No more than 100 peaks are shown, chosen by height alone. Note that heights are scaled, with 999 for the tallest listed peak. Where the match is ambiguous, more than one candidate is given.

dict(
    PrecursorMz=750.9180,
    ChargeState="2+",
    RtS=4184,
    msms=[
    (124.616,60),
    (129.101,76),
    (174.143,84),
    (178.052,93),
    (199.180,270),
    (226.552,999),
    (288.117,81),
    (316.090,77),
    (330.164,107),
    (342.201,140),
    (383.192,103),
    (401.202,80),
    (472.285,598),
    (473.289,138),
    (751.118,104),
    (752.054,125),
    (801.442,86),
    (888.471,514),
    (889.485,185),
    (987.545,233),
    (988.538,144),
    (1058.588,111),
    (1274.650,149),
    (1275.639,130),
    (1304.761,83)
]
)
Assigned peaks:
ion	m/z
y4+	472.285
y8+	888.471
y9+	987.545
y10+	1058.588
y12+	1274.650
b3+	342.201
b8+	801.442
a2+	199.180
int DTA	288.117
int LDT	330.164
int LDTA	401.202
y4+ isotope	473.289
Call: LLDTAVSTLDPTVR
Match probability: 99%
Error: +1.3 ppm; Explained intensity: 53%; Bond coverage: 7 of 13; Taxon: Fervidobacterium changbaicum; Neutral mass: 1499.821 Da

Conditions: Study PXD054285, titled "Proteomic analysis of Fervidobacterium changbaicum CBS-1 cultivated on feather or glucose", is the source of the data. Taxonomy: Fervidobacterium changbaicum. Experimental condition: strain: CBS-1; genome: CP026721. Digestion: trypsin. The spectra were recorded on Orbitrap Exploris 480.